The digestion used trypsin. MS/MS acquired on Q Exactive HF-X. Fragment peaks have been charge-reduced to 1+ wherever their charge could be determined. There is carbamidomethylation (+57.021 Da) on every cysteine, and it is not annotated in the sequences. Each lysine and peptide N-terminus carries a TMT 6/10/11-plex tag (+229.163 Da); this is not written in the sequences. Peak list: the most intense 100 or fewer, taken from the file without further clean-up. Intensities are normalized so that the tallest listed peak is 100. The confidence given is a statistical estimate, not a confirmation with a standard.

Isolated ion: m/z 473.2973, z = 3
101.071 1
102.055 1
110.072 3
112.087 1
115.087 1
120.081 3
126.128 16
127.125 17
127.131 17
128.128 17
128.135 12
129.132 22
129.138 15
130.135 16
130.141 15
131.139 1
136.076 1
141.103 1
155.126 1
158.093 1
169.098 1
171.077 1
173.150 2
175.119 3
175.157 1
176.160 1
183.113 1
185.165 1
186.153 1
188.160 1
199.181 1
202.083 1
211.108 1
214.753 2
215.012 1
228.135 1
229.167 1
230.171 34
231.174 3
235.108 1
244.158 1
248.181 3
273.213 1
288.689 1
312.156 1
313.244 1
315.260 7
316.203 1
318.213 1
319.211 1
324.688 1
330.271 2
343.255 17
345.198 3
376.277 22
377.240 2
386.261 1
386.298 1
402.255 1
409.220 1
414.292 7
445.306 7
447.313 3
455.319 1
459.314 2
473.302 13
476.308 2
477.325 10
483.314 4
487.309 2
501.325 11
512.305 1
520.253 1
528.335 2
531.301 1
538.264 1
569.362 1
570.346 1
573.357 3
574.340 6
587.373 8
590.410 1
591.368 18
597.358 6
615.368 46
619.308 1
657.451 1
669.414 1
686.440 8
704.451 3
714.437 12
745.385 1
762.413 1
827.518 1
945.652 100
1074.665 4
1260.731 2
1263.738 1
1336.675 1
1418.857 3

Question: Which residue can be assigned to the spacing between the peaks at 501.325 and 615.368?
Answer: With a residue mass of 114.043, asparagine (N) matches the gap of 114.043.

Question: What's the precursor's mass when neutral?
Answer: The neutral mass is 1416.870 Da, from (m/z − 1.00728) × 3.

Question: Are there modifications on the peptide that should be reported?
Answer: No, nothing to report.

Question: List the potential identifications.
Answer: IASNVLNTK (prob. 99%)

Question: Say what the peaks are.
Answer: reporter ion = 126.128 | reporter ion = 127.125 | reporter ion = 127.131 | reporter ion = 128.128 | reporter ion = 128.135 | reporter ion = 129.132 | reporter ion = 129.138 | reporter ion = 130.135 | reporter ion = 130.141 | reporter ion = 131.139 | int(SN) = 202.083 | int(LN) = 228.135 | intact tag = 230.171 | intact tag isotope = 231.174 | a(1) = 315.260 | b(1) = 343.255 | y(1) = 376.277 | a(2) = 386.298 | b(2) = 414.292 | y(2)-H2O = 459.314 | parent 3+ = 473.302 | y(2) = 477.325 | b(3)-H2O = 483.314 | b(3) = 501.325 | y(3)-H2O = 573.357 | y(3)-NH3 = 574.340 | a(4) = 587.373 | y(3) = 591.368 | b(4)-H2O = 597.358 | b(4) = 615.368 | y(4)-H2O = 686.440 | y(4) = 704.451 | b(5) = 714.437 | b(6) = 827.518

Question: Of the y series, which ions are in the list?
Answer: y1, y2, y3 and y4.

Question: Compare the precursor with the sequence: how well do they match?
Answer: The expected m/z is 473.2975, making the error -0.4 ppm.

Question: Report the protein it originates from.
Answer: General transcription factor 3C polypeptide 1 (GTF3C1, Q12789), residues 1278 to 1286.